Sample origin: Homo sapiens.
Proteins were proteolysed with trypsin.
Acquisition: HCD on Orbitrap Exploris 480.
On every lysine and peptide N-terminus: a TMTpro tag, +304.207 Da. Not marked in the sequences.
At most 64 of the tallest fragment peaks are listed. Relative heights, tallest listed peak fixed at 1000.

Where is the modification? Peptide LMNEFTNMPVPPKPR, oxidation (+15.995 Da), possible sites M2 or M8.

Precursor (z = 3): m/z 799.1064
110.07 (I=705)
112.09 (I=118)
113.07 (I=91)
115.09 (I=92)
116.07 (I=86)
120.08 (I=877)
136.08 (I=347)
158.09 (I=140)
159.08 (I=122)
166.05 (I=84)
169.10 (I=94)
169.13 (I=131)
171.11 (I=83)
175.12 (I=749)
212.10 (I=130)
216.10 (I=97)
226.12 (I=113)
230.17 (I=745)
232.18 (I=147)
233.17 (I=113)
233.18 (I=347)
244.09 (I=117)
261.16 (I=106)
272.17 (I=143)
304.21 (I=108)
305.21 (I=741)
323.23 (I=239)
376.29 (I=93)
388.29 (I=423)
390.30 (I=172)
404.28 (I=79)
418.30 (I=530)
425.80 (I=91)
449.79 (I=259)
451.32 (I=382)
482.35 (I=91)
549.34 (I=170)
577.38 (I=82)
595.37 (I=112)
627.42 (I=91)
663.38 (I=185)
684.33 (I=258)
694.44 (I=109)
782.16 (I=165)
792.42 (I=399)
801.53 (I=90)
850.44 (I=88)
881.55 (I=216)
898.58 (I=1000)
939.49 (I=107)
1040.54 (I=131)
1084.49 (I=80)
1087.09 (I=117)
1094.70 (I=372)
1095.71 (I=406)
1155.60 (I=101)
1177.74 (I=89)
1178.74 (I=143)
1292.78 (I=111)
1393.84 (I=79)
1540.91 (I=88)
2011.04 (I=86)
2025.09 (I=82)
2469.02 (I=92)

The residue carrying it is M8: LMNEFTNM(+15.99)PVPPKPR. b2 at 549.34, b3 at 663.38 and b4 at 792.42 can be explained by M8 but not by M2.

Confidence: almost certain
Peak identities: 898.58 y5, 120.08 imm(F), 175.12 y1, 305.21 cleaved tag, 418.30 b1, 1095.71 y7+i, 792.42 b4, 1094.70 y7, 449.79 y5²⁺, 881.55 y5-NH3, 663.38 b3, 390.30 a1, 549.34 b2, 272.17 y2, 158.09 y1-NH3, 1040.54 b6, 112.09 imm(R-NH3), 939.49 b5, 627.42 int(PPK), 801.53 y4, 1177.74 y8-CH4SO